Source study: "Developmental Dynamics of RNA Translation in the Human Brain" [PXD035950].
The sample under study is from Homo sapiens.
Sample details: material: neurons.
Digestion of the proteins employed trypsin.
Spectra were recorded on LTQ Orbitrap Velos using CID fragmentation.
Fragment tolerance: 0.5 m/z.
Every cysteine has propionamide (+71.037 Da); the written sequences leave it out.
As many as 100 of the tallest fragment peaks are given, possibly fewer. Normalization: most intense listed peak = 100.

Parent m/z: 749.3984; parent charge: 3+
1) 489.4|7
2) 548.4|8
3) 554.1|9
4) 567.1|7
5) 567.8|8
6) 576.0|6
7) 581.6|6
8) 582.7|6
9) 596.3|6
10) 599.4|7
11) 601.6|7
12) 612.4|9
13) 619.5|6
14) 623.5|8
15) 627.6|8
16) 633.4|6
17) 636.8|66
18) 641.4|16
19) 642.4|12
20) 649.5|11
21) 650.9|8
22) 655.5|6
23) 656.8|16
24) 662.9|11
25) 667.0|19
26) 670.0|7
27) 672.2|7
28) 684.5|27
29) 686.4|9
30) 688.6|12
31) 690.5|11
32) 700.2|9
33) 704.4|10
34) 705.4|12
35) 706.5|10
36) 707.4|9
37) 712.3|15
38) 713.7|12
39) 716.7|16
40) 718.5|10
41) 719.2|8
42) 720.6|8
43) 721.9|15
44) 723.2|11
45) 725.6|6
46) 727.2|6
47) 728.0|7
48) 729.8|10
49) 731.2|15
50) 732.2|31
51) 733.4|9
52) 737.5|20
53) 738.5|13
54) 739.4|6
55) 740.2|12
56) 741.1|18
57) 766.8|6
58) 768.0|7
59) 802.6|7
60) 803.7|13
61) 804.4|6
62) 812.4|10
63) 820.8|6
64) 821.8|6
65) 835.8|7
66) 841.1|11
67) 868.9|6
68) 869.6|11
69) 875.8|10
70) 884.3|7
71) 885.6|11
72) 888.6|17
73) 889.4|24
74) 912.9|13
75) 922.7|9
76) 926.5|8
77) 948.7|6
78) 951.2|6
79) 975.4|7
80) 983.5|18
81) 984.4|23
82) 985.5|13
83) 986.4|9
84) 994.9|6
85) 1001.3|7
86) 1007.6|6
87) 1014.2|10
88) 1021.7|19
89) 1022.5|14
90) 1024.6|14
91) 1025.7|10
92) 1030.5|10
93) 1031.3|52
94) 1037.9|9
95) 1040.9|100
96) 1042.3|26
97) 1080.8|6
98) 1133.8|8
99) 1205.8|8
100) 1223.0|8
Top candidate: LASVPAGGAVAVSAAPGSAAPAAGSAPA
ID confidence: 60%
Precursor neutral mass: 2245.173 Da
Assignments:
596.3,b7+
641.4,y8+
712.3,y9+
732.2,b18++
803.7,b20++
1024.6,y13+
1025.7,y13+ isotope
1080.8,b13+